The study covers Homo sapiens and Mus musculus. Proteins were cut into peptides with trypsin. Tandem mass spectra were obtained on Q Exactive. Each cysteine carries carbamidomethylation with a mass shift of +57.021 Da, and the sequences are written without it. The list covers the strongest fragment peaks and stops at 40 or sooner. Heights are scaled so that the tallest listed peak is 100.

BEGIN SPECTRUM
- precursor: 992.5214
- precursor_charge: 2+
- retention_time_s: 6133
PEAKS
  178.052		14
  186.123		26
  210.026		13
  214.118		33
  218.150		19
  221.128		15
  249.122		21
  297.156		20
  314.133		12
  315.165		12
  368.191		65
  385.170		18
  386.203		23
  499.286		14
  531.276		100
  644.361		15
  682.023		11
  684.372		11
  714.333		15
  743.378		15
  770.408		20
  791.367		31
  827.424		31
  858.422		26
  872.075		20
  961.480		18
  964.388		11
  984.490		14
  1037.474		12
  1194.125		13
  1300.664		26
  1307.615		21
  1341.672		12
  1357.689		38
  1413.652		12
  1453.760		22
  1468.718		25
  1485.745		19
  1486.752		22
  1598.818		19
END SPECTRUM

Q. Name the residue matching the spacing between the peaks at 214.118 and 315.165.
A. Difference 101.047, in line with threonine (T) (residue mass 101.048).

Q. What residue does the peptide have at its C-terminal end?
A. K, that is, lysine.

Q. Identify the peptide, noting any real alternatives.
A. NVTAIQGPGGKWMIPSEAK (0.99)

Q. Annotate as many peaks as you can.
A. {"a(2)": 186.123, "b(2)": 214.118, "y(2)": 218.150, "b(3)-H2O": 297.156, "internal PSE": 314.133, "b(3)": 315.165, "b(4)-H2O": 368.191, "internal PSEA": 385.170, "b(4)": 386.203, "b(5)": 499.286, "y(5)": 531.276, "y(6)": 644.361, "b(7)": 684.372, "y(14)(2+)": 743.378, "y(8)": 961.480, "y(12)": 1300.664, "y(13)": 1357.689, "b(14)": 1453.760, "y(14)-NH3": 1468.718, "y(14)": 1485.745, "y(14) 13C": 1486.752, "y(15)": 1598.818}

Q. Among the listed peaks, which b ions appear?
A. b2, b3, b4, b5, b7 and b14.

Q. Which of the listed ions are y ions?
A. y2, y5, y6, y8, y12, y13, y14 and y15.

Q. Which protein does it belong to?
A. Isocitrate dehydrogenase [NAD] subunit alpha, mitochondrial (IDH3A, P50213, Homo sapiens), residues 67 to 85.